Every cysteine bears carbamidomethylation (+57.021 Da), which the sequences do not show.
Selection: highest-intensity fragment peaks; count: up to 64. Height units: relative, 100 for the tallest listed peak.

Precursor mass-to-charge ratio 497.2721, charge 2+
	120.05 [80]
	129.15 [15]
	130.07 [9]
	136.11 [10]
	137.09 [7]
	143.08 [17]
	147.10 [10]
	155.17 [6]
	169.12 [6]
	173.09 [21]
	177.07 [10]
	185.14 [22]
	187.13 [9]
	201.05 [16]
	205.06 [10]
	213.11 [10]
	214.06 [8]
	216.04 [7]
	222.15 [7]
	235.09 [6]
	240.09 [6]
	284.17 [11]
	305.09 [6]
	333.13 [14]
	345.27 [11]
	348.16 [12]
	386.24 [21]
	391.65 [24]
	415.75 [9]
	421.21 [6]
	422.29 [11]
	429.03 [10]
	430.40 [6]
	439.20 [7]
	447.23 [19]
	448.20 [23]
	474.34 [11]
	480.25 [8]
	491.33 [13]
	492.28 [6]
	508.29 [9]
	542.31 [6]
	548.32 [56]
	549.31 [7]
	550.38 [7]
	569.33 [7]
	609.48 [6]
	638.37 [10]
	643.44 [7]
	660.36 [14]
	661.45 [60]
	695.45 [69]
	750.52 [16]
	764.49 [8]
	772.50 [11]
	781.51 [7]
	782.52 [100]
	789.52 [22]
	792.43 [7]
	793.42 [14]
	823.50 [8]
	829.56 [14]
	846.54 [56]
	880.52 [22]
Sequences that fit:
1. FGQLTYVR[+10.0083] (firm, 99%)
Mods: a heavy SILAC label on R8; Elemental formula: C40[13C]6H70N8[15N]4O12; Calculated mass: 992.5319 Da; Matched intensity: 31%; Backbone bonds with an ion: 7 of 7; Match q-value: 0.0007; Protein match: Elongation factor G, mitochondrial (GFM1, Q96RP9); Position in protein: 365-372; Precursor neutral mass: 992.530 Da; Order taken from the database: none
Explained peaks: imm. Y = 136.11, a(2) = 177.07, y(1) = 185.14, b(2)-H2O = 187.13, b(2) = 205.06, y(2) = 284.17, a(3) = 305.09, b(3) = 333.13, y(3) = 447.23, y(4) = 548.32, y(4) iso1 = 549.31, y(5)-H2O = 643.44, y(5) = 661.45, a(7) = 781.51, y(6) = 789.52, b(7)-NH3 = 792.43, y(7) = 846.54

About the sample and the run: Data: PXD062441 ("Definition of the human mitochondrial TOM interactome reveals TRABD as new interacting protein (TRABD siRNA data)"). organism=Homo sapiens. Sample details: strain: HEK293 Flp-In T-REx; material: whole cell lysate; medium: SILAC DMEM high glucose with 10% dialyzed FBS; time: 72 h after siRNA transfection; silac mix: TRABD siRNA versus non-targeting siRNA. Proteins were digested with trypsin. These are HCD spectra acquired on Orbitrap Ascend. Low-resolution MS/MS; allow 0.5 m/z on fragment masses.